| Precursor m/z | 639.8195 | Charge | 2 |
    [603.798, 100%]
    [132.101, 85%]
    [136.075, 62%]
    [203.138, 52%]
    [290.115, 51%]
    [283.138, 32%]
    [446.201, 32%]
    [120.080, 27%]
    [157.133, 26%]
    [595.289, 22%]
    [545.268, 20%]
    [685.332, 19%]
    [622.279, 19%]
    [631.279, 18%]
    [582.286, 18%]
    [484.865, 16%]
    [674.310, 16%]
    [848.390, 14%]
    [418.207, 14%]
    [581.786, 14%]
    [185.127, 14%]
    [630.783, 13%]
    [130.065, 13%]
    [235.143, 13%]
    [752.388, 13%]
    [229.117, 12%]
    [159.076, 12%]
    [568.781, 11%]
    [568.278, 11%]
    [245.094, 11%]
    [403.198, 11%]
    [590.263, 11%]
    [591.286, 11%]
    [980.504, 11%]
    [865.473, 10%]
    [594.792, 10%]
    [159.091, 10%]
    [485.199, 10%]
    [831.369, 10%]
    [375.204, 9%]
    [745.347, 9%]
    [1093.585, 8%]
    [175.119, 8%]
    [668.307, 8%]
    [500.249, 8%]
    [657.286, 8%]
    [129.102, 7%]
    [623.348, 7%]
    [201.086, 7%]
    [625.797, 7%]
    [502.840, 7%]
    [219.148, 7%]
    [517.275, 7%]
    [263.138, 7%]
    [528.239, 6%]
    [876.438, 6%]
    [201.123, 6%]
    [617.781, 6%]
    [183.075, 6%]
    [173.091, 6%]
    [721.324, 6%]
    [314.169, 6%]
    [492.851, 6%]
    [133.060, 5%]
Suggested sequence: TGMLPANYVEAI
Estimated confidence: 99%
Modified residues: none
Chemical formula: C57H91N13O18S
Precursor error: -6.4 ppm
Cleavages seen: 8 of 11
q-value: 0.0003
Neutral mass: 1277.624 Da
Fragment assignments: 132.10 (y1), 136.08 (Imm-Y), 159.08 (b2), 185.13 (y2-H2O), 203.14 (y2), 283.14 (int. PAN), 290.12 (b3), 314.17 (y3-H2O), 375.20 (a4), 403.20 (b4), 446.20 (int. PANY), 500.25 (b5), 545.27 (int. PANYV), 668.31 (b7-NH3), 674.31 (int. PANYVE), 685.33 (b7), 831.37 (b8-NH3), 848.39 (b8), 876.44 (y8)

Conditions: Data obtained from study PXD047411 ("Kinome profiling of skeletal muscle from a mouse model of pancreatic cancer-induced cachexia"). Material from Mus musculus was analysed. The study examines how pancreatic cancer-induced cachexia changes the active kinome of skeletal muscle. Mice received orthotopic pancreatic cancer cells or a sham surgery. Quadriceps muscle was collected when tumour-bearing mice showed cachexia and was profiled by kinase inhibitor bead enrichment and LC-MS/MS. Proteins were proteolysed with trypsin. Instrument: Q Exactive HF; fragmentation: HCD.